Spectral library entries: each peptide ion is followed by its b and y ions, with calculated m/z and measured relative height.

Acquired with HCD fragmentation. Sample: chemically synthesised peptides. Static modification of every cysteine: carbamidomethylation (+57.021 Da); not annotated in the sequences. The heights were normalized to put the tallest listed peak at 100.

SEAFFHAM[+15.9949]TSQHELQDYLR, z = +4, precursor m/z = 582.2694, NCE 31
- 175.119[14.0%] (y1)
- 217.082[89.0%] (b2)
- 288.119[14.0%] (b3)
- 288.203[3.0%] (y2)
- 451.266[29.0%] (y3)
- 537.272[26.0%] (y8(2+))
- 566.293[18.0%] (y4)
- 582.274[49.0%] (y14(3+))
- 601.302[1.0%] (y9(2+))
- 631.297[38.0%] (y15(3+))
- 644.818[5.0%] (y10(2+))
- 680.320[31.0%] (y16(3+))
- 694.352[33.0%] (y5)
- 695.341[22.0%] (y11(2+))
- 703.999[100.0%] (y17(3+))
- 747.013[5.0%] (y18(3+))
- 768.859[13.0%] (y12(2+))
- 804.378[39.0%] (y13(2+))
- 807.436[49.0%] (y6)
- 872.907[26.0%] (y14(2+))
- 936.479[34.0%] (y7)
- 946.441[13.0%] (y15(2+))
- 1019.976[1.0%] (y16(2+))
- 1073.537[13.0%] (y8)
- 1201.596[1.0%] (y9)
- 1288.628[2.0%] (y10)

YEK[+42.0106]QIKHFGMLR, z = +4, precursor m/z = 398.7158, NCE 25
- 175.119[6.0%] (y1)
- 210.125[2.0%] (y3(2+))
- 288.203[13.0%] (y2)
- 293.113[6.0%] (b2)
- 312.170[12.0%] (y5(2+))
- 323.843[2.0%] (b7(3+))
- 334.529[2.0%] (y8(3+))
- 377.215[7.0%] (y9(3+))
- 380.700[15.0%] (y6(2+))
- 419.243[20.0%] (y3)
- 433.917[93.0%] (y10(3+))
- 444.747[15.0%] (y7(2+))
- 463.219[3.0%] (b3)
- 476.265[55.0%] (y4)
- 476.931[100.0%] (y11(3+))
- 485.261[11.0%] (b7(2+))
- 501.289[10.0%] (y8(2+))
- 565.319[12.0%] (y9(2+))
- 587.306[3.0%] (b9(2+))
- 623.333[26.0%] (y5)
- 650.371[2.0%] (y10(2+))
- 760.392[8.0%] (y6)

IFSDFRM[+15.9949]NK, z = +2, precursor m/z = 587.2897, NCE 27
- 147.113[9.0%] (y1)
- 261.156[51.0%] (y2)
- 348.192[7.0%] (b3)
- 356.184[10.0%] (y5(2+))
- 408.191[2.0%] (y3)
- 413.697[4.0%] (y6(2+))
- 457.213[51.0%] (y7(2+))
- 463.219[7.0%] (b4)
- 530.748[100.0%] (y8(2+))
- 564.292[5.0%] (y4)
- 711.361[28.0%] (y5)
- 766.388[3.0%] (b6)
- 826.388[12.0%] (y6)
- 913.420[89.0%] (y7)
- 1027.467[5.0%] (b8)
- 1060.488[19.0%] (y8)

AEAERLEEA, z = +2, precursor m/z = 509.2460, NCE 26
- 201.087[81.0%] (b2)
- 219.098[6.0%] (y2)
- 272.124[5.0%] (b3)
- 400.201[5.0%] (b7(2+))
- 409.206[3.0%] (y7(2+))
- 464.722[6.0%] (b8(2+))
- 473.727[2.0%] (y8(2+))
- 557.268[4.0%] (b5)
- 617.325[6.0%] (y5)
- 670.352[7.0%] (b6)
- 746.368[15.0%] (y6)
- 799.394[44.0%] (b7)
- 817.405[100.0%] (y7)
- 928.437[11.0%] (b8)
- 946.448[6.0%] (y8)

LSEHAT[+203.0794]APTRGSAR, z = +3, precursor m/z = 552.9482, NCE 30
- 175.119[13.0%] (y1)
- 201.123[12.0%] (b2)
- 372.709[5.0%] (y7(2+))
- 390.210[7.0%] (y4)
- 408.228[11.0%] (y8(2+))
- 467.225[16.0%] (b4)
- 538.262[14.0%] (b5)
- 560.291[30.0%] (y9(2+))
- 595.810[100.0%] (y10(2+))
- 662.828[2.0%] (b11(2+))
- 664.339[64.0%] (y11(2+))
- 728.861[36.0%] (y12(2+))
- 744.411[2.0%] (y7)
- 772.377[23.0%] (y13(2+))

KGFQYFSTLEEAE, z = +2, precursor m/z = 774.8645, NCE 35
- 148.060[100.0%] (y1)
- 219.098[90.0%] (y2)
- 333.192[5.0%] (b3)
- 348.140[4.0%] (y3)
- 386.195[5.0%] (b6(2+))
- 461.251[11.0%] (b4)
- 477.183[2.0%] (y4)
- 601.298[2.0%] (b10(2+))
- 624.314[24.0%] (b5)
- 771.382[28.0%] (b6)
- 858.414[14.0%] (b7)
- 959.462[57.0%] (b8)
- 1072.546[43.0%] (b9)
- 1201.589[28.0%] (b10)
- 1330.631[10.0%] (b11)

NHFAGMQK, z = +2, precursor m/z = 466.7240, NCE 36
- 147.113[43.0%] (y1)
- 252.109[100.0%] (b2)
- 275.171[17.0%] (y2)
- 399.178[22.0%] (b3)
- 409.703[13.0%] (y7(2+))
- 463.233[13.0%] (y4)
- 527.236[26.0%] (b5)
- 534.270[21.0%] (y5)
- 658.277[14.0%] (b6)
- 681.339[16.0%] (y6)

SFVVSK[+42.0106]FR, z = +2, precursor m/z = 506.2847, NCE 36
- 175.119[13.0%] (y1)
- 235.108[74.0%] (b2)
- 322.187[6.0%] (y2)
- 334.176[14.0%] (b3)
- 492.293[9.0%] (y3)
- 579.325[79.0%] (y4)
- 678.393[100.0%] (y5)
- 777.462[72.0%] (y6)

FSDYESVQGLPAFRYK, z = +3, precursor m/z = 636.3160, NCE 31
- 147.113[19.0%] (y1)
- 235.108[17.0%] (b2)
- 310.176[5.0%] (y2)
- 350.135[11.0%] (b3)
- 391.221[30.0%] (y6(2+))
- 466.277[4.0%] (y3)
- 476.274[2.0%] (y8(2+))
- 540.303[5.0%] (y9(2+))
- 589.838[3.0%] (y10(2+))
- 613.346[9.0%] (y4)
- 633.354[13.0%] (y11(2+))
- 684.383[9.0%] (y5)
- 697.875[13.0%] (y12(2+))
- 779.407[14.0%] (y13(2+))
- 781.436[100.0%] (y6)
- 836.920[24.0%] (y14(2+))
- 880.436[27.0%] (y15(2+))
- 894.520[3.0%] (y7)
- 951.541[22.0%] (y8)
- 1013.421[5.0%] (b9)
- 1079.600[13.0%] (y9)
- 1178.668[3.0%] (y10)
- 1265.700[3.0%] (y11)

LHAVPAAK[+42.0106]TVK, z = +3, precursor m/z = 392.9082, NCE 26
- 147.113[13.0%] (y1)
- 246.181[7.0%] (y2)
- 251.150[17.0%] (b2)
- 259.171[3.0%] (y4(2+))
- 259.658[13.0%] (b5(2+))
- 294.689[5.0%] (y5(2+))
- 322.187[40.0%] (b3)
- 347.229[19.0%] (y3)
- 378.734[14.0%] (y7(2+))
- 421.256[100.0%] (b4)
- 517.334[36.0%] (y4)
- 588.372[64.0%] (y5)
- 589.346[23.0%] (b6)
- 659.409[26.0%] (y6)
- 756.461[4.0%] (y7)

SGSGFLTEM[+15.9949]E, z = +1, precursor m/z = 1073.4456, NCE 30
- 148.060[5.0%] (y1)
- 295.096[100.0%] (y2)
- 424.138[17.0%] (y3)
- 436.183[40.0%] (b5)
- 525.186[36.0%] (y4)
- 549.267[20.0%] (b6)
- 638.270[21.0%] (y5)
- 650.314[10.0%] (b7)
- 779.357[14.0%] (b8)

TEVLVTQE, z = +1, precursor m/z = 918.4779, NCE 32
- 231.098[49.0%] (b2)
- 276.119[8.0%] (y2)
- 330.166[100.0%] (b3)
- 377.167[10.0%] (y3)
- 443.250[38.0%] (b4)
- 542.318[6.0%] (b5)